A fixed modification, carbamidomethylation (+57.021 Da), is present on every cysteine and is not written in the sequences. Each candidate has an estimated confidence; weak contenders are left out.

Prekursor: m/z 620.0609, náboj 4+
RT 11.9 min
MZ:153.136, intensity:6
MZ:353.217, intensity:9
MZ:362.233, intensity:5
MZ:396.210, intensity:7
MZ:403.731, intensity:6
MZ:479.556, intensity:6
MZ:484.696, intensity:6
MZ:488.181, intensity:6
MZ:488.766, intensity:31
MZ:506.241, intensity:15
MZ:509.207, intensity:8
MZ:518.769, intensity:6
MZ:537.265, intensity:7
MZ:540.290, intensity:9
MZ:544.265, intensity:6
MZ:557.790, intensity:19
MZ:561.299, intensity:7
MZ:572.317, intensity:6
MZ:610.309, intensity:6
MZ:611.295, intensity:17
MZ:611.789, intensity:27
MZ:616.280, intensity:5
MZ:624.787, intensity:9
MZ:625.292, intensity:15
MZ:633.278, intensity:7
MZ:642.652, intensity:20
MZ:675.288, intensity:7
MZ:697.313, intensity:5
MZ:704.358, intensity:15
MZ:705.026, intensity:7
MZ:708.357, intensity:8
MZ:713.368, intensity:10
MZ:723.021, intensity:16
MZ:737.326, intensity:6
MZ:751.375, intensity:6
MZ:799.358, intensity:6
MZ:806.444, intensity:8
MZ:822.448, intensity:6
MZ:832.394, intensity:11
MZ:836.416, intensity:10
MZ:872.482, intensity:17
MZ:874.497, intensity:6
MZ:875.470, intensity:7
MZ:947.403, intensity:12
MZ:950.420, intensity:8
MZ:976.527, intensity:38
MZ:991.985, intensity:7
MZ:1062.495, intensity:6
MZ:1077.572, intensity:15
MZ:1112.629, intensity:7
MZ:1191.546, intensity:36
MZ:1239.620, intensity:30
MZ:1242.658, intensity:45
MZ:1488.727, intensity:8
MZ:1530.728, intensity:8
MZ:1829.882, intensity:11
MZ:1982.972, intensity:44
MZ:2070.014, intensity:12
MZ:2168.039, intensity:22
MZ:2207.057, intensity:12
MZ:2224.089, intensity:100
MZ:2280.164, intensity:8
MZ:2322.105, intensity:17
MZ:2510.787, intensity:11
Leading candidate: GPVGPSGPP(+15.99)GKDGTSGHP(+15.99)GPIGPP(+15.99)GPR
Est. probability: 0.30
Lower-ranked matches: none of these (confidence 0.70)
Neutral mass: 2476.214 Da
Matched peaks: 403.731 y8++; 488.766 y10++; 610.309 y19+++; 642.652 y20+++; 708.357 y15++; 723.021 y23+++; 799.358 b18-NH3++; 806.444 y8; 976.527 y10; 991.985 y21++; 1239.620 y13-H2O; 1530.728 y16; 1982.972 y21; 2070.014 y22; 2207.057 y24-NH3; 2224.089 y24

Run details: Sample from Homo sapiens. enzyme=trypsin. MS used: maXis.